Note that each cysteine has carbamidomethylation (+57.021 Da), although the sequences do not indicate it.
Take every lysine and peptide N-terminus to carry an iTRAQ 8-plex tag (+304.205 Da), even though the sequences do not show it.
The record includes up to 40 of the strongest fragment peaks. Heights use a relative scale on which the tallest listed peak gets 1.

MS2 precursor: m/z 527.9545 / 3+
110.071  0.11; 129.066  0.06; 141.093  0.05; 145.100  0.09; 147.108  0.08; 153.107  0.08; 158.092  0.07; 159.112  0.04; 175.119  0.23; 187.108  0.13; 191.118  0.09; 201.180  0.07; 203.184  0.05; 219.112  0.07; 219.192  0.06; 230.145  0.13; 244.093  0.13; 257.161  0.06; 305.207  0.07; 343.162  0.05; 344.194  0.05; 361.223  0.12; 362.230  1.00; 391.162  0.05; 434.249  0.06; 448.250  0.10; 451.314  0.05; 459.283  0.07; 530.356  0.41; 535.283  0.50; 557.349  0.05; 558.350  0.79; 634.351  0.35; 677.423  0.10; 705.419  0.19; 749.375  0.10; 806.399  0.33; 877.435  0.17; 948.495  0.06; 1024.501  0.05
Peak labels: 175.12 = y1, 361.22 = y3, 448.25 = y4, 535.28 = y5, 634.35 = y6, 749.38 = y7, 806.40 = y8, 877.44 = y9, 1024.50 = y10, 362.23 = b1, 459.28 = b2, 558.35 = b3, 705.42 = b4, 948.50 = b7, 158.09 = y1-NH3, 257.16 = y2-NH3, 344.19 = y3-NH3, 530.36 = a3, 677.42 = a4, 129.07 = AG internal, 159.11 = VS-CO internal, 187.11 = VS internal, 191.12 = FA-CO internal, 219.11 = FA internal, 244.09 = AGD internal, 343.16 = AGDV internal, 391.16 = FAGD internal
Peptide call: GPVFAGDVSSSVR
Match probability: 0.99
Other candidates: none found
Modifications: only the fixed ones
Monoisotopic mass: 1580.8465 Da
Order not fixed by the main ion series: S11-V12

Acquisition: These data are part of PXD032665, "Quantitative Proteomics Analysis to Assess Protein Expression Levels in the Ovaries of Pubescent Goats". Derived from Capra hircus. Sample conditions: strain: Anhui white goat; material: ovary; itraq mix: prepubertal and pubertal ovaries. Enzyme used for proteolysis: trypsin. Spectrometer: Q Exactive HF.